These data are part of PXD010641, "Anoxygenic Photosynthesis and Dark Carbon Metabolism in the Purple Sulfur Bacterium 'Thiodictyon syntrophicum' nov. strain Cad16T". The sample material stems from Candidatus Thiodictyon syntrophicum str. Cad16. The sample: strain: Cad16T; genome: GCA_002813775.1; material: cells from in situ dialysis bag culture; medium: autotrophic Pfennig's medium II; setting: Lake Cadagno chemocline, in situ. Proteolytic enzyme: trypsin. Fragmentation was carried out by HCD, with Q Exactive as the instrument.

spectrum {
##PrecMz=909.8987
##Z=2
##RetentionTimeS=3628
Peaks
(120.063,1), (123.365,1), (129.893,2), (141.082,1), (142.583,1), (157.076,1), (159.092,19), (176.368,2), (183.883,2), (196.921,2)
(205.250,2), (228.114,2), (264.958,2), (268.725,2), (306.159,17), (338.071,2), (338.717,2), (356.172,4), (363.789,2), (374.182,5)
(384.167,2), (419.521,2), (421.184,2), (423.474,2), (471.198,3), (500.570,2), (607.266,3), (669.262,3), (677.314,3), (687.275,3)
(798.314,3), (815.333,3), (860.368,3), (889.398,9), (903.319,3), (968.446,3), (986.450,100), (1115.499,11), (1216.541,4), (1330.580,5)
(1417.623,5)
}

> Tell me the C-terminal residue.
It is arginine (R).

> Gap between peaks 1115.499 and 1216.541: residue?
With a residue mass of 101.048, threonine (T) matches the gap of 101.042.

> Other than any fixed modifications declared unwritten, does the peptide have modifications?
None.

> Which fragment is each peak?
* 306.159 = y2
* 421.184 = y3
* 607.266 = y4
* 889.398 = y7
* 986.450 = y8
* 1115.499 = y9
* 1216.541 = y10
* 1330.580 = y11
* 1417.623 = y12
* 968.446 = y8-H2O
* 384.167 = b4-H2O
* 471.198 = b5-H2O
* 687.275 = b7-NH3
* 815.333 = b8-H2O
* 159.092 = W immonium

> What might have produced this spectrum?
AGSWSNTEPPANWDMR
Match probability: 0.99
Competing matches: none

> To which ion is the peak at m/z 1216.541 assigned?
m/z 1216.541: y10, the last 10 residues (TEPPANWDMR), charge 1+.

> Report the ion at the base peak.
m/z 986.450 = y8; the last 8 residues (PPANWDMR), charge 1+.

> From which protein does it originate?
SCP-2 sterol transfer family protein (THSYN_06835, A0A2K8U521), residues 60 to 75.

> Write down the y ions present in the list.
y2, y3, y4, y7, y8, y9, y10, y11 and y12.